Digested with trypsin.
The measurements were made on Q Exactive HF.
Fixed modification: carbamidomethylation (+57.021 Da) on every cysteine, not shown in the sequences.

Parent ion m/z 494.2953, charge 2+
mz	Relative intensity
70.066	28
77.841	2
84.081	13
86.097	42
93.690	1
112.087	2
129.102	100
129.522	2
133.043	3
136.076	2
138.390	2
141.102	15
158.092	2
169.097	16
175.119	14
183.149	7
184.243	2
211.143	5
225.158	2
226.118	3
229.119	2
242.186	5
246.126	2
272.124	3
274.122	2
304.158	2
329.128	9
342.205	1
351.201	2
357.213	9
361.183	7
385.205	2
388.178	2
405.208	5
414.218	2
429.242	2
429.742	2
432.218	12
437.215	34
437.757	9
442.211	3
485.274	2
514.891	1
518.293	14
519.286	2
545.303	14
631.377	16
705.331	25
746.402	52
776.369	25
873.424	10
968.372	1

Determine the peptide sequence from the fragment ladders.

Precursor m/z 494.2953 at 2+ works out to 986.576 Da neutral mass.

y series, read from the C-terminus, beginning at water plus a proton (19.018):
y1 175.119: +156.101 = R
y2 304.158: +129.039 = E
y3 405.208: +101.050 = T
y4 518.293: +113.085 = L/I
y5 631.377: +113.084 = L/I
y6 746.402: +115.025 = D
Last y ion to MH+: 241.18 = a gap consistent with K + L/I

b ladder as read from the N-terminus, with a proton (1.007) as the base:
b2 242.186: +241.179 = a gap consistent with K + L/I
b3 357.213: +115.027 = D

So far the sequence reads [241.179]DLLTER, with masses in place of the unread parts. Read L as L or I.

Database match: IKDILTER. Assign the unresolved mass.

241.179 Da is IK, whose residues add up to 241.179.
Its calculated mass is 986.576 Da, and the precursor gives 986.576.

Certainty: 99%
Ions assigned: 175.119 y1, 304.158 y2, 405.208 y3, 518.293 y4, 631.377 y5, 746.402 y6, 437.757 y7 2+, 242.186 b2, 357.213 b3, 158.092 y1-NH3, 429.242 y7-NH3 2+, 225.158 b2-NH3, 84.081 imm. K-NH3, 86.097 imm. L/I, 112.087 imm. R-NH3